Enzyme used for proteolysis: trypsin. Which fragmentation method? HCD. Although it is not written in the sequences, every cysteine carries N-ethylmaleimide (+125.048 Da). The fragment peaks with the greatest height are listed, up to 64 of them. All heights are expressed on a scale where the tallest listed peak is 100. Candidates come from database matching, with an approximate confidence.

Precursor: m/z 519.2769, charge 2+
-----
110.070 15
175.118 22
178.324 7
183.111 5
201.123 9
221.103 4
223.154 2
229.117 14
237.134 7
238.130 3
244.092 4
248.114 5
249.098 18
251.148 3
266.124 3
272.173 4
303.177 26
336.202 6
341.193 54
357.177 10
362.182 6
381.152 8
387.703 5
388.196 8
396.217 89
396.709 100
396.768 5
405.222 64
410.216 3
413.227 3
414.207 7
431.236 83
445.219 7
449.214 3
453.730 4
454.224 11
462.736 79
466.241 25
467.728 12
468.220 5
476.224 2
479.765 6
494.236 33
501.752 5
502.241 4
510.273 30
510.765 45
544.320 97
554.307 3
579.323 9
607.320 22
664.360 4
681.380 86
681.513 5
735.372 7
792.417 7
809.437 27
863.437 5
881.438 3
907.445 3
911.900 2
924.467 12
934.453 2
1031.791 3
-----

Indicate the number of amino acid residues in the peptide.
The peptide has 8 residues.

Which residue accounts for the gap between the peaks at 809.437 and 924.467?
Here the gap is 115.030, a match for aspartate (D) with its residue mass of 115.027.

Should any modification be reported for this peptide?
No modifications to list.

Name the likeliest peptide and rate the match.
LDQHIQQR, probability 99%

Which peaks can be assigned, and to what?
110.070 (immonium H); 175.118 (y1); 201.123 (a2); 223.154 (int(HI-CO)); 229.117 (b2); 238.130 (int(QH-CO)); 244.092 (int(DQ)); 251.148 (int(HI)); 266.124 (int(QH)); 303.177 (y2); 341.193 (y5++); 357.177 (b3); 381.152 (int(DQH)); 396.709 (y6-NH3++); 405.222 (y6++); 413.227 (y3-H2O); 414.207 (y3-NH3); 431.236 (y3); 453.730 (y7-H2O++); 454.224 (y7-NH3++); 462.736 (y7++); 466.241 (a4); 476.224 (b4-H2O); 494.236 (b4); 510.273 (precursor-H2O++); 510.765 (precursor-NH3++); 544.320 (y4); 579.323 (a5); 607.320 (b5); 681.380 (y5); 735.372 (b6); 792.417 (y6-NH3); 809.437 (y6); 863.437 (b7); 907.445 (y7-NH3); 924.467 (y7)